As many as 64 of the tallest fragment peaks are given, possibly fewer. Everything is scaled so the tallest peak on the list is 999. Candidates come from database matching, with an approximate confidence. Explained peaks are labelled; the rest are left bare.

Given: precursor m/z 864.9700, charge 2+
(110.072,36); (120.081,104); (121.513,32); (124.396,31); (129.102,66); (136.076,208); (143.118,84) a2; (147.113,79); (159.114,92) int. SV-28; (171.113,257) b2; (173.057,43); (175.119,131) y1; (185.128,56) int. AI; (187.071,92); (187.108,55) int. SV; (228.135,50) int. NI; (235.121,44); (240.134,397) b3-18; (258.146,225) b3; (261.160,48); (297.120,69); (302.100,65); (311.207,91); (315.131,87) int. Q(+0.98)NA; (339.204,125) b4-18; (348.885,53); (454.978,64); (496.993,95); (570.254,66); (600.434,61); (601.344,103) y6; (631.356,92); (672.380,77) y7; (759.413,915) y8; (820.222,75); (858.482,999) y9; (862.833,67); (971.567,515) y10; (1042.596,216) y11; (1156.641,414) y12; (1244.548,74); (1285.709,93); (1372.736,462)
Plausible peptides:
  VASVSQ(+0.98)NAIVSAAGNIAR: confident, 98%
Modifications: deamidation on Q6
Elemental formula: C72H125N23O26
Calculated monoisotopic mass: 1727.9166 Da
Precursor mass error: +5.1 ppm
Share of listed intensity explained: 68%
Cleavages seen: 10 of 17
Protein's organism: Homo sapiens

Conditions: This sample is of Homo sapiens origin. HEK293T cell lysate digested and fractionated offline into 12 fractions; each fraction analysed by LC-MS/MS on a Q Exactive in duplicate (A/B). The peptides come from proteins digested with trypsin. Precursor fragmentation: HCD.